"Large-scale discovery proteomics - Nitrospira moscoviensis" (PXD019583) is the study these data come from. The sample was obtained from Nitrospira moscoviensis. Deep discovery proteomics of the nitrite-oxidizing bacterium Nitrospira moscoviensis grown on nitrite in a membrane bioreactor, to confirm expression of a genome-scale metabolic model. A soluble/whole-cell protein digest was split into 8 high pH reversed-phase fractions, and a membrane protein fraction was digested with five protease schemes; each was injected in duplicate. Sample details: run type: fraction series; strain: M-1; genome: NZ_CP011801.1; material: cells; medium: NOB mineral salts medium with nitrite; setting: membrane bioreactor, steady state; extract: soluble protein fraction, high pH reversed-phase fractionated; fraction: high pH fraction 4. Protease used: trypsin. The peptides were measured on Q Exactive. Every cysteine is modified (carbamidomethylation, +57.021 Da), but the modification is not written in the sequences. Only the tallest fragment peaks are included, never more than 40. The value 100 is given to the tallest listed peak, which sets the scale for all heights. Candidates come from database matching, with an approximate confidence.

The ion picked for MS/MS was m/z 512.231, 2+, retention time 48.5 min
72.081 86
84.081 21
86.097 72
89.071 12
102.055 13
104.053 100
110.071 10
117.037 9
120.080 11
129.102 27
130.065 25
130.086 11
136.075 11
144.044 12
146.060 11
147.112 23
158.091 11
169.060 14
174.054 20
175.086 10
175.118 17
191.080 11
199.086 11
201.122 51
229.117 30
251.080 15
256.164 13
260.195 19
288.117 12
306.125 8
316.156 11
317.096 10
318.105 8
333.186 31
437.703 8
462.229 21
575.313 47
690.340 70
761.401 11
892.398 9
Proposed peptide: M[Oxidation]WDIETGR
Match probability: 98%
Share of listed intensity explained: 53%
Bonds covered: 5 of 7
Species: Nitrospira moscoviensis
Fragment assignments: imm L/I 86.097; imm E 102.055; imm M 104.053; y1-NH3 158.091; y1 175.118; DI-CO internal 201.122; DI internal 229.117; ETG internal 288.117; a2 306.125; y3 333.186; y4 462.229; y5 575.313; y6 690.340